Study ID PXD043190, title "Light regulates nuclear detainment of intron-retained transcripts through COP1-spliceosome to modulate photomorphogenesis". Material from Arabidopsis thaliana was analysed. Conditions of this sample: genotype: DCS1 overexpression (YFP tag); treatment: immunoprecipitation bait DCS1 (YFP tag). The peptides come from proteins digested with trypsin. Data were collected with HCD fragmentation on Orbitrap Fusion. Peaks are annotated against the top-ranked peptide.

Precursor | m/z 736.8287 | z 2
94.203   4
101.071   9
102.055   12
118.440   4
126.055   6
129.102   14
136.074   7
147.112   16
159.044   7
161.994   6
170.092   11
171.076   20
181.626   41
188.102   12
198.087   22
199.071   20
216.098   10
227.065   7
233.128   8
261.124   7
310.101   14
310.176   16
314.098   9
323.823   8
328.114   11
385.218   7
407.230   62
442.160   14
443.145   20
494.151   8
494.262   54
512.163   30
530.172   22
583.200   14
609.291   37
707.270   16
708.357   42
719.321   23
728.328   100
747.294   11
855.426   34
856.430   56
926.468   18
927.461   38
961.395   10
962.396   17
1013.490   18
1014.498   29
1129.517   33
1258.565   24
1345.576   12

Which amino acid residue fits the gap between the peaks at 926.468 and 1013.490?
The gap amounts to 87.022; the matching residue is serine (S) at residue mass 87.032.

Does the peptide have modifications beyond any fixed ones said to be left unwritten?
No, none to report.

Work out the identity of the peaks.
y1 +K = 147.112, y2 +Y = 310.176, y3 +P = 407.230, y4 +S = 494.262, y5 +D = 609.291, y6 +V = 708.357, y7 +F = 855.426, y8 +A = 926.468, y9 +S = 1013.490, b2 +QS = 216.098, y1-H2O = 129.102, b2-H2O = 198.087, b2-NH3 = 199.071, b3-NH3 = 328.114, b4-H2O = 442.160, b4-NH3 = 443.145, b5-NH3 = 530.172, b7-H2O = 747.294, b9-H2O = 961.395, a1 = 101.071, a2 = 188.102, internal PY-CO = 233.128, internal PY = 261.124, immonium E = 102.055, immonium Y = 136.074

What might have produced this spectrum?
#1 QSEDSAFVDSPYK, probability 99%

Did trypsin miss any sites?
No missed sites.

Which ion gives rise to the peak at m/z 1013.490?
The signal at m/z 1013.490 corresponds to y9, namely the last 9 residues (SAFVDSPYK), charge 1+.